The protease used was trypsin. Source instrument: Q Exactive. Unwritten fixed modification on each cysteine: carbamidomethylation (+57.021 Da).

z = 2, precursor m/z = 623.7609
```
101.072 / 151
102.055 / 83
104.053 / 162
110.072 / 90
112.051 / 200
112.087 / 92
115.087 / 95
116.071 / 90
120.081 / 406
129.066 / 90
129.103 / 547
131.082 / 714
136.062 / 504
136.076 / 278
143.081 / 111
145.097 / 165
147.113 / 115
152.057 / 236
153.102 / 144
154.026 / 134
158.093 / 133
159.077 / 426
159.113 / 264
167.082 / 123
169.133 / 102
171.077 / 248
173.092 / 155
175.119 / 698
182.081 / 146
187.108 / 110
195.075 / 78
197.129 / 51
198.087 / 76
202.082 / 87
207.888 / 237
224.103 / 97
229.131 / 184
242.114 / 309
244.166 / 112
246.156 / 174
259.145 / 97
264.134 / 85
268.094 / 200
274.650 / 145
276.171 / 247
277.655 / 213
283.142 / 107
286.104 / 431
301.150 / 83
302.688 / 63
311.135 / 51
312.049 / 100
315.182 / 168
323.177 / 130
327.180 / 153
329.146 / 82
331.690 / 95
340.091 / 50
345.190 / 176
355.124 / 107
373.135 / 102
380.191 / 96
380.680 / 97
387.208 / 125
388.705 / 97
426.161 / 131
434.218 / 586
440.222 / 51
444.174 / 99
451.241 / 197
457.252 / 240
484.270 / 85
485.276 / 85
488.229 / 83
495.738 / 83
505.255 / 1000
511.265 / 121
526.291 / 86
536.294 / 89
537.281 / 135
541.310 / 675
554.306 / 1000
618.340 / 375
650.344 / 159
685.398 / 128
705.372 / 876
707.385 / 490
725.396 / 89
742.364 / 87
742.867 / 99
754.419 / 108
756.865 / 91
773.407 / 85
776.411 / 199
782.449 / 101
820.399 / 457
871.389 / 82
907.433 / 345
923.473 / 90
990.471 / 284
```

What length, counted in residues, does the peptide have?
Its length is 12 residues.

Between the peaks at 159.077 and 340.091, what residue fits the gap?
Peak-to-peak difference 181.014; matches threonine (T) with phosphorylation, residue mass 181.014.

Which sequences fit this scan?
SAT[Phospho]SDSLAGMAR (0.98)

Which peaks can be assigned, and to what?
y1 +R: 175.119
y2 +A: 246.156
y4 +GM: 434.218
y5 +A: 505.255
y6 +L: 618.340
y7 +S: 705.372
y8 +D: 820.399
y9 +S: 907.433
b2 +SA: 159.077
b3 +T[Phospho]: 340.091
y1-NH3: 158.093
y2-NH3: 229.131
y5-NH3: 488.229
y10-H3PO4: 990.471
y10-H3PO4²⁺: 495.738
b3-H3PO4: 242.114
b4-H3PO4: 329.146
b5-H3PO4: 444.174
a2: 131.082
immonium M: 104.053
immonium R-NH3: 112.087